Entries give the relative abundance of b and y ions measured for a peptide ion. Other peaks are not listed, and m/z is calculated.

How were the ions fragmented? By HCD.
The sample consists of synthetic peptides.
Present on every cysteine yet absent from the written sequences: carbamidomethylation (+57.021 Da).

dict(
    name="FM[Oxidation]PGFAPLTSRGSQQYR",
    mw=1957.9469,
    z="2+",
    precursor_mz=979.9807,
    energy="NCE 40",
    peak_mz=np.array([175.1190, 295.1111, 338.1823, 466.2408, 491.2467, 594.2994, 646.8389, 681.3315, 682.3575, 738.3529, 747.3639, 755.8917, 811.3932, 832.9288, 877.4277, 894.4540, 981.4861, 1065.5073, 1292.6705]),
    i=np.array([100, 9, 7, 4, 9, 5, 19, 4, 12, 22, 3, 3, 15, 47, 5, 5, 3, 18, 6]),
    annotation=["y1", "b2", "y2", "y3", "y8(2+)", "y4", "y11(2+)", "y5", "y12(2+)", "y6", "b14(2+)", "y13(2+)", "b15(2+)", "y15(2+)", "b8", "y7", "y8", "b10", "y11"]
)

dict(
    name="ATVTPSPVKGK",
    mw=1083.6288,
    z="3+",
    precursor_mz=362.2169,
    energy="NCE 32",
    peak_mz=np.array([147.1128, 173.0921, 204.1343, 264.6788, 308.1949, 332.2292, 356.7213, 373.2082, 407.2451, 431.2976, 528.3504, 615.3824, 712.4352, 813.4828]),
    i=np.array([5, 28, 22, 22, 7, 44, 38, 4, 12, 13, 100, 46, 38, 8]),
    annotation=["y1", "b2", "y2", "y5(2+)", "y6(2+)", "y3", "y7(2+)", "b4", "y8(2+)", "y4", "y5", "y6", "y7", "y8"]
)

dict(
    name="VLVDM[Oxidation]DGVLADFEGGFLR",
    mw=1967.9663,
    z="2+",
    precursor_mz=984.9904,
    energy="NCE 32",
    peak_mz=np.array([175.1190, 213.1598, 288.2030, 312.2282, 427.2551, 435.2714, 492.2929, 549.3143, 574.2905, 678.3569, 689.3174, 746.3389, 825.4254, 845.4073, 940.4523, 958.4914, 1011.4894, 1124.5735, 1223.6418, 1280.6633, 1395.6903, 1542.7257, 1657.7527, 1756.8210]),
    i=np.array([11, 57, 6, 4, 6, 3, 4, 26, 2, 12, 4, 11, 42, 6, 42, 1, 76, 100, 13, 33, 21, 5, 9, 2]),
    annotation=["y1", "b2", "y2", "b3", "b4", "y3", "y4", "y5", "b5", "y6", "b6", "b7", "y7", "b8", "y8", "b9", "y9", "y10", "y11", "y12", "y13", "y14", "y15", "y16"]
)

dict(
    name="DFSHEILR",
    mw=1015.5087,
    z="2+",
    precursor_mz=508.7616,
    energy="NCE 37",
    peak_mz=np.array([175.1190, 263.1026, 288.2030, 334.1979, 377.7140, 401.2871, 451.2481, 487.1936, 530.3297, 616.2361, 667.3886, 729.3203, 754.4206]),
    i=np.array([100, 21, 24, 69, 47, 44, 12, 4, 95, 11, 47, 5, 75]),
    annotation=["y1", "b2", "y2", "y5(2+)", "y6(2+)", "y3", "y7(2+)", "b4", "y4", "b5", "y5", "b6", "y6"]
)

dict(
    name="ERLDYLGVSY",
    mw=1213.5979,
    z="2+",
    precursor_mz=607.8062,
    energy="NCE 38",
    peak_mz=np.array([182.0812, 269.1132, 286.1510, 368.1816, 395.7083, 399.2350, 424.2191, 514.2620, 517.2693, 677.3253, 790.4094, 847.4308, 946.4993, 1033.5312]),
    i=np.array([72, 62, 4, 1, 1, 1, 1, 39, 1, 28, 13, 100, 20, 6]),
    annotation=["y1", "y2", "b2", "y3", "b6(2+)", "b3", "b7(2+)", "b4", "b9(2+)", "b5", "b6", "b7", "b8", "b9"]
)

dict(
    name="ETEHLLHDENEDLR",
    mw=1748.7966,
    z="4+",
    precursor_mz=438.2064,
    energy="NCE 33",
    peak_mz=np.array([144.6051, 175.1190, 202.1186, 231.0975, 249.1032, 288.2030, 362.1872, 403.2299, 430.7167, 449.8652, 464.2285, 488.2302, 497.1991, 532.2725, 540.9253, 552.7515, 609.7729, 610.2831, 646.3155, 723.3672, 775.3581, 860.4261, 890.3850, 1140.5280]),
    i=np.array([1, 65, 1, 2, 5, 100, 2, 30, 1, 1, 1, 3, 1, 6, 1, 4, 2, 3, 3, 2, 1, 1, 1, 1]),
    annotation=["y2(2+)", "y1", "y3(2+)", "b2", "b4(2+)", "y2", "b6(2+)", "y3", "b7(2+)", "b11(3+)", "y11(3+)", "b8(2+)", "b4", "y4", "y13(3+)", "b9(2+)", "b10(2+)", "b5", "y5", "b6", "y6", "b7", "y7", "y9"]
)

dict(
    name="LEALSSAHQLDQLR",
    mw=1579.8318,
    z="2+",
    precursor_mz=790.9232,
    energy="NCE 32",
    peak_mz=np.array([175.1190, 243.1339, 288.2030, 314.1711, 416.2616, 427.2551, 455.2487, 490.7672, 514.2871, 531.2885, 534.2833, 577.7993, 601.3192, 634.3413, 644.3726, 669.8599, 672.3563, 734.3812, 772.4312, 809.4152, 909.4901, 937.4738, 980.5272, 1050.5579, 1067.5592, 1154.5913, 1165.5848, 1267.6753, 1338.7124, 1406.7274, 1467.7550]),
    i=np.array([24, 75, 7, 100, 45, 6, 18, 4, 6, 19, 11, 35, 3, 25, 30, 48, 4, 19, 49, 9, 69, 10, 35, 7, 49, 93, 10, 19, 23, 2, 3]),
    annotation=["y1", "b2", "y2", "b3", "y3", "b4", "y7(2+)", "y8(2+)", "b5", "y4", "y9(2+)", "y10(2+)", "b6", "y11(2+)", "y5", "y12(2+)", "b7", "y13(2+)", "y6", "b8", "y7", "b9", "y8", "b10", "y9", "y10", "b11", "y11", "y12", "b13", "y13"]
)

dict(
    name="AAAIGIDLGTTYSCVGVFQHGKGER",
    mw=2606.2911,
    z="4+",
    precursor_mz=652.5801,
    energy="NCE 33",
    peak_mz=np.array([143.0815, 175.1190, 181.0951, 214.1186, 361.1830, 384.2242, 479.7463, 489.2780, 529.2805, 546.2994, 557.7913, 607.3254, 612.3351, 683.3583, 687.3408, 704.3373, 730.8568, 811.4169, 812.3884, 822.4129, 862.9123, 883.4883, 913.4362, 941.9468, 958.4854, 1056.0023, 1114.5752]),
    i=np.array([76, 64, 14, 83, 32, 31, 32, 16, 15, 48, 100, 50, 22, 49, 45, 16, 95, 44, 64, 14, 38, 16, 27, 58, 58, 23, 58]),
    annotation=["b2", "y1", "y3(2+)", "b3", "y3", "b5", "y8(2+)", "y4", "y9(2+)", "y5", "y10(2+)", "y11(2+)", "b7", "y6", "y12(2+)", "y19(3+)", "y13(2+)", "y7", "y14(2+)", "y23(3+)", "y15(2+)", "b10", "y16(2+)", "y17(2+)", "y8", "y19(2+)", "y10"]
)

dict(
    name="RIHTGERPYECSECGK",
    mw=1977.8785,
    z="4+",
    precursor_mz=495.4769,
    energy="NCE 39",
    peak_mz=np.array([147.1128, 204.1293, 204.1343, 254.6532, 270.1924, 283.1639, 284.1596, 290.6234, 316.5105, 347.6852, 364.1649, 370.6387, 370.8650, 407.2514, 413.8792, 425.7357, 467.2227, 474.2621, 493.2075, 508.2990, 555.7938, 565.2181, 565.3205, 580.2396, 620.3151, 643.2686, 694.3631, 700.3304, 707.7899, 736.3007, 740.2702, 743.8464, 786.8245, 808.3677, 869.3128, 1129.4288]),
    i=np.array([37, 99, 99, 9, 64, 3, 2, 2, 4, 6, 100, 3, 4, 66, 15, 16, 2, 4, 20, 2, 26, 2, 3, 48, 83, 6, 8, 14, 8, 39, 22, 9, 21, 16, 7, 8]),
    annotation=["y1", "b3(2+)", "y2", "b4(2+)", "b2", "b5(2+)", "b7(3+)", "y5(2+)", "b8(3+)", "b6(2+)", "y3", "y6(2+)", "b9(3+)", "b3", "b10(3+)", "b7(2+)", "b11(3+)", "b8(2+)", "y4", "b4", "b9(2+)", "y9(2+)", "b5", "y5", "b10(2+)", "y10(2+)", "b6", "b11(2+)", "y11(2+)", "y12(2+)", "y6", "b12(2+)", "y13(2+)", "b13(2+)", "y7", "y9"]
)

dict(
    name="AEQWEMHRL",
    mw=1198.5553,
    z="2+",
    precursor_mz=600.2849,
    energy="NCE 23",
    peak_mz=np.array([201.0870, 288.2030, 329.1456, 425.2619, 436.2158, 500.2451, 515.2249, 534.7376, 556.3024, 564.7664, 644.2675, 685.3450, 871.4243, 912.3669, 999.4829]),
    i=np.array([27, 24, 45, 28, 6, 89, 13, 66, 41, 24, 12, 62, 100, 14, 36]),
    annotation=["b2", "y2", "b3", "y3", "y6(2+)", "y7(2+)", "b4", "b8(2+)", "y4", "y8(2+)", "b5", "y5", "y6", "b7", "y7"]
)

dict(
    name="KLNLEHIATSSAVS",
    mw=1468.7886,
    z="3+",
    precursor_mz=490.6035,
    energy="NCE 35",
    peak_mz=np.array([106.0499, 205.1183, 242.1863, 368.2110, 424.7531, 460.2716, 510.7955, 554.3115, 597.8275, 622.3043, 633.3461, 671.3541, 682.8802, 735.4148, 848.4988, 919.5359, 1020.5837]),
    i=np.array([100, 15, 7, 24, 25, 53, 42, 14, 15, 2, 12, 3, 3, 30, 14, 10, 2]),
    annotation=["y1", "y2", "b2", "b6(2+)", "b7(2+)", "b8(2+)", "b9(2+)", "b10(2+)", "b11(2+)", "y7", "b12(2+)", "y13(2+)", "b13(2+)", "b6", "b7", "b8", "b9"]
)

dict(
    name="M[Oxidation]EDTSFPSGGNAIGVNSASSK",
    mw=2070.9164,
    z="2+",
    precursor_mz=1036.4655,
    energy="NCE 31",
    peak_mz=np.array([147.1128, 234.1448, 277.0853, 321.1768, 392.1122, 392.2140, 479.2460, 493.1599, 580.1919, 593.2889, 673.3389, 692.3574, 727.2603, 746.8732, 749.3788, 862.4629, 933.5000, 1047.5430, 1104.5643, 1161.5858, 1210.4681, 1248.6179, 1345.6707, 1492.7390, 1579.7711, 1680.8187]),
    i=np.array([2, 6, 21, 11, 24, 5, 9, 21, 7, 24, 8, 5, 7, 3, 53, 14, 8, 3, 5, 10, 1, 7, 100, 10, 5, 2]),
    annotation=["y1", "y2", "b2", "y3", "b3", "y4", "y5", "b4", "b5", "y6", "y15(2+)", "y7", "b6", "y16(2+)", "y8", "y9", "y10", "y11", "y12", "y13", "b12", "y14", "y15", "y16", "y17", "y18"]
)

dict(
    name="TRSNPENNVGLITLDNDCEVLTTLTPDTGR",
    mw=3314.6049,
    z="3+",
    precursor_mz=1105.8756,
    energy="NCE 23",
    peak_mz=np.array([333.1881, 459.2310, 535.2547, 545.2678, 646.3155, 685.3264, 759.3995, 860.4472, 913.4122, 961.4949, 1010.9782, 1012.4807, 1069.5021, 1074.5790, 1121.5238, 1173.6473, 1178.0659, 1182.5862, 1295.6703, 1302.6899, 1396.7179, 1509.8020, 1806.8174]),
    i=np.array([15, 16, 11, 100, 70, 11, 28, 38, 8, 71, 9, 28, 10, 58, 21, 21, 16, 26, 34, 11, 15, 18, 8]),
    annotation=["y3", "b4", "b10(2+)", "y5", "y6", "b6", "y7", "y8", "b8", "y9", "y18(2+)", "b9", "b10", "y10", "b20(2+)", "y11", "b21(2+)", "b11", "b12", "y12", "b13", "b14", "y16"]
)

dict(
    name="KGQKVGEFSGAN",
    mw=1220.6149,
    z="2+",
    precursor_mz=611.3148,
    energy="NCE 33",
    peak_mz=np.array([133.0608, 186.1237, 204.0979, 261.1194, 314.1823, 348.1514, 364.2085, 437.7427, 442.2773, 481.2587, 495.2198, 509.7694, 541.3456, 545.2880, 598.3671, 681.2839, 727.4097, 780.3522, 874.4781, 908.4472, 961.5101, 1018.5316, 1036.5059, 1089.5687, 1093.5272]),
    i=np.array([100, 5, 24, 11, 14, 15, 1, 5, 19, 7, 8, 16, 15, 24, 6, 3, 16, 3, 18, 4, 17, 14, 1, 24, 9]),
    annotation=["y1", "b2", "y2", "y3", "b3", "y4", "b7(2+)", "b8(2+)", "b4", "b9(2+)", "y5", "b10(2+)", "b5", "b11(2+)", "b6", "y7", "b7", "y8", "b8", "y9", "b9", "b10", "y10", "b11", "y11"]
)